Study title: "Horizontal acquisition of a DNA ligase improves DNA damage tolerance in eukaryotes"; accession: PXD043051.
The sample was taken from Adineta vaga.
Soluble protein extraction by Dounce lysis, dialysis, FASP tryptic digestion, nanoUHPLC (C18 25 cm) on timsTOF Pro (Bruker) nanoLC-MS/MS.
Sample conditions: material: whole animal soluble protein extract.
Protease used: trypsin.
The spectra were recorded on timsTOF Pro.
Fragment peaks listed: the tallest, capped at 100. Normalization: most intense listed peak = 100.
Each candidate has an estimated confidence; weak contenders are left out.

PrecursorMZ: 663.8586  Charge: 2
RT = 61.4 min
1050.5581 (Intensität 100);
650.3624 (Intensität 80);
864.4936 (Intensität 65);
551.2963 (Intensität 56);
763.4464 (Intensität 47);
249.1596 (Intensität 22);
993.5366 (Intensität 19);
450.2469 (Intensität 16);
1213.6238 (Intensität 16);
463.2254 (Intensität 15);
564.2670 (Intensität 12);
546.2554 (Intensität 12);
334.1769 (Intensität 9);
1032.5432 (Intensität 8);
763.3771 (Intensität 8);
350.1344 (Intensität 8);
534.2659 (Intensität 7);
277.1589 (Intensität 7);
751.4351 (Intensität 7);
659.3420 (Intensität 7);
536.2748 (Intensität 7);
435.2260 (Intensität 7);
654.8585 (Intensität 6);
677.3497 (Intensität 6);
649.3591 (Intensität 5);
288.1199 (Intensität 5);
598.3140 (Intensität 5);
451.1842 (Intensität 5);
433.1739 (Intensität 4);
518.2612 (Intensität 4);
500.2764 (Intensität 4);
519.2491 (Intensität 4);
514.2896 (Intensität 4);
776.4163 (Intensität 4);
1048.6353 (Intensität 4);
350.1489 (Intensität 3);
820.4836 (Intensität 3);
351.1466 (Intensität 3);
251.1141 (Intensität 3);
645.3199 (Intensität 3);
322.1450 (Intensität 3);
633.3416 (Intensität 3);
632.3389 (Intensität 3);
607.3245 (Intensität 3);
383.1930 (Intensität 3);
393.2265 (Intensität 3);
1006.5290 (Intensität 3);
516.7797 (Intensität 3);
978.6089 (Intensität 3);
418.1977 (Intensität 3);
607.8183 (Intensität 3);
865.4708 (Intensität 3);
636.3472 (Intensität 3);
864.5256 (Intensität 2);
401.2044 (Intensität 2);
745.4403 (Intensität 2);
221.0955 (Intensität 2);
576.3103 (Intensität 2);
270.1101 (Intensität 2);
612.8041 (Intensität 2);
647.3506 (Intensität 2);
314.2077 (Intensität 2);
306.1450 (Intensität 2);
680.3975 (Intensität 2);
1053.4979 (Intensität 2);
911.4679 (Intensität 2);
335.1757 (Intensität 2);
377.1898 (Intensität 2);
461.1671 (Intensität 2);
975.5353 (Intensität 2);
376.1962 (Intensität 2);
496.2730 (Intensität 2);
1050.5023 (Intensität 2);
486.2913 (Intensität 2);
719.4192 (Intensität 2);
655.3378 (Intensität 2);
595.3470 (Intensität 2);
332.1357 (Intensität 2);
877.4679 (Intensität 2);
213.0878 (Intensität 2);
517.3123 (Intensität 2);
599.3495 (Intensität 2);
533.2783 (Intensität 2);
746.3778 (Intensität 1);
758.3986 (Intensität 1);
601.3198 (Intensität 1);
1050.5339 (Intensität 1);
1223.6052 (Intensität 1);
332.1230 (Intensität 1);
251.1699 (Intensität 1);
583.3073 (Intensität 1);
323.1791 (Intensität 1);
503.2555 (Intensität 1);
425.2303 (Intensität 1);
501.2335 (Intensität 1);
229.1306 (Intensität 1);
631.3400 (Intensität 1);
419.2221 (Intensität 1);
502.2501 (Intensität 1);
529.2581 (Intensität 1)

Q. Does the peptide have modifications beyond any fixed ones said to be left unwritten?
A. No, none.

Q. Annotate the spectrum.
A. 393.23 y3 +FAR | 450.25 y4 +G | 551.30 y5 +T | 650.36 y6 +V | 763.45 y7 +L | 864.49 y8 +T | 993.54 y9 +E | 1050.56 y10 +G | 1213.62 y11 +Y | 334.18 b3 +LYG | 564.27 b5 +ET | 677.35 b6 +L | 776.42 b7 +V | 877.47 b8 +T | 229.13 y2-NH3 | 376.20 y3-NH3 | 533.28 y5-H2O | 534.27 y5-NH3 | 633.34 y6-NH3 | 745.44 y7-H2O | 975.54 y9-H2O | 1032.54 y10-H2O | 516.78 y10-H2O(2+) | 598.31 y11-H2O(2+) | 546.26 b5-H2O | 659.34 b6-H2O | 249.16 a2 | 536.27 a5 | 649.36 a6 | 654.86 precursor-H2O(2+) | 655.34 precursor-NH3(2+) | 270.11 int(GET-H2O) | 288.12 int(GET) | 306.15 int(TGF) | 314.21 int(TLV) | 332.12 int(YGE-H2O) | 350.13 int(YGE) | 401.20 int(GETL) | 451.18 int(YGET)

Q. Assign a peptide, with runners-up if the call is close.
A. LYGETLVTGFAR - confident

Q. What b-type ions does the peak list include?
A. b3, b5, b6, b7 and b8.

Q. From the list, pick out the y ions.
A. y3, y4, y5, y6, y7, y8, y9, y10 and y11.

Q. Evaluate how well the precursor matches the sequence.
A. From the calculated m/z, 663.8563, an error of +3.5 ppm follows.

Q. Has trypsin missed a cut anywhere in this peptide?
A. Zero missed sites.